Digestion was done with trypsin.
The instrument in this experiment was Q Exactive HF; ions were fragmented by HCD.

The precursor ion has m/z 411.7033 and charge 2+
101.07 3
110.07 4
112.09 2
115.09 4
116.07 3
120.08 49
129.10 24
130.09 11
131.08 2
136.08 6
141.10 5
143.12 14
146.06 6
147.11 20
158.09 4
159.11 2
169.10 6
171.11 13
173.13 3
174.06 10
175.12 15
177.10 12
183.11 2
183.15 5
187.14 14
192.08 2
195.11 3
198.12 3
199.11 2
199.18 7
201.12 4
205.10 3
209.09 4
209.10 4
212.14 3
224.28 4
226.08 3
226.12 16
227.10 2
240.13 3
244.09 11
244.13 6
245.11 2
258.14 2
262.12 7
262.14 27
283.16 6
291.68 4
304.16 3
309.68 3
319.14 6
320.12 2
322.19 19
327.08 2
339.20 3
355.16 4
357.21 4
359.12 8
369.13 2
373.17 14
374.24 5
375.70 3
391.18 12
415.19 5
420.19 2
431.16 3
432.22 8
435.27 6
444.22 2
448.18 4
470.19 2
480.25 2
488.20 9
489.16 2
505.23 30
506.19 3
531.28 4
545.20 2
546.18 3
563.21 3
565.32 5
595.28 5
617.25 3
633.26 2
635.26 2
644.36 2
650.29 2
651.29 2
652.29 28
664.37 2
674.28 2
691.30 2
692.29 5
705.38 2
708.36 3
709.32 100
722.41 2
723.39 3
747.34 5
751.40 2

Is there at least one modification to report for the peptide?
Nope.

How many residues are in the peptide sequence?
It contains 7 residues.

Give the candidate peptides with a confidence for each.
* LGFNEDK (confidence 0.99)

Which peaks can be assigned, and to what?
709.32 y6; 120.08 imm. F; 505.23 y4; 652.29 y5; 262.14 y2; 129.10 y1-18; 147.11 y1; 373.17 y3-18; 143.12 a2; 171.11 b2; 177.10 internal GF-28; 391.18 y3; 130.09 y1-17; 244.09 internal NE; 488.20 y4-17; 359.12 internal NED; 432.22 b4; 262.12 internal FN; 319.14 internal GFN; 244.13 y2-18; 415.19 b4-17; 692.29 y6-17; 355.16 y6(2+); 448.18 internal GFNE; 205.10 internal GF; 226.08 internal NE-18; 506.19 internal FNED; 691.30 y6-18; 635.26 y5-17; 245.11 y2-17

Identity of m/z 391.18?
m/z 391.18 is labelled y3, which refers to the last 3 residues (EDK), charge 1+.

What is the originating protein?
ATP-dependent Clp protease ATP-binding subunit CLPT1, chloroplastic (CLPT1, Q93WL3, Arabidopsis thaliana), residues 211 to 217 (other genes whose proteins hold it: 2).